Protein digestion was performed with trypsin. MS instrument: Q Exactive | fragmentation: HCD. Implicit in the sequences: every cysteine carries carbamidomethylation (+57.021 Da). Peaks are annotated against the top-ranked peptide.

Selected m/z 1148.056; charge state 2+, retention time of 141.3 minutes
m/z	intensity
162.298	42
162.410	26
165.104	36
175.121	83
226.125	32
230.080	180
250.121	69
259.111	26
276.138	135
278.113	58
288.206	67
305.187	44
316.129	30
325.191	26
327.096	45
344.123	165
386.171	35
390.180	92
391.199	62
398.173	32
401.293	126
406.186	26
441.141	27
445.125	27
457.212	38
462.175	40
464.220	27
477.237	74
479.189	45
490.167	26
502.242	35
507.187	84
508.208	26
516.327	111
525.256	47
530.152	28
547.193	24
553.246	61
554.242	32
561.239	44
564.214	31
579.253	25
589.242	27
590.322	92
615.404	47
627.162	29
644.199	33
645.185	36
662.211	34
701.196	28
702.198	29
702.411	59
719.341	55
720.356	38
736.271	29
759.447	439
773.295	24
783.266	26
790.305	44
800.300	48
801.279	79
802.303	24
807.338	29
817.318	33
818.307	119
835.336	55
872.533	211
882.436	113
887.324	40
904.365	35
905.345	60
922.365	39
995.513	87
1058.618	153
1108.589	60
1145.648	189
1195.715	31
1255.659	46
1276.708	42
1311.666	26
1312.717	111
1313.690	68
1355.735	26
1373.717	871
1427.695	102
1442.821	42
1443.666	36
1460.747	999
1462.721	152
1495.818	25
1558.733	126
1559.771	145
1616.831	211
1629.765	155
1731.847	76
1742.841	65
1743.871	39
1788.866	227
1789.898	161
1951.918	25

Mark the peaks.
175.121 y1+; 288.206 y2+; 401.293 y3+; 516.327 y4+; 702.411 y6+; 759.447 y7+; 872.533 y8+; 1058.618 y9+; 1145.648 y10+; 1276.708 y11+; 1373.717 y12+; 1460.747 y13+; 1616.831 y15+; 1731.847 y16+; 1788.866 y17+; 230.080 b2+; 344.123 b3+; 507.187 b4+; 564.214 b5+; 736.271 b7+; 835.336 b8+; 922.365 b9+; 1355.735 y12-H2O+; 327.096 b3-NH3+; 490.167 b4-NH3+; 547.193 b5-NH3+; 662.211 b6-NH3+; 817.318 b8-H2O+; 818.307 b8-NH3+; 904.365 b9-H2O+; 905.345 b9-NH3+; 316.129 a3+; 807.338 a8+

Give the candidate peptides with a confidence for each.
DNNYGDGVSPMSWIGSVDILR - 99%

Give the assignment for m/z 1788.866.
Assignment for m/z 1788.866: y17+, i.e. the last 17 residues (GDGVSPMSWIGSVDILR), charge 1+.

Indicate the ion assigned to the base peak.
The ion y13+ gives the peak at m/z 1460.747; it corresponds to the last 13 residues (SPMSWIGSVDILR), charge 1+.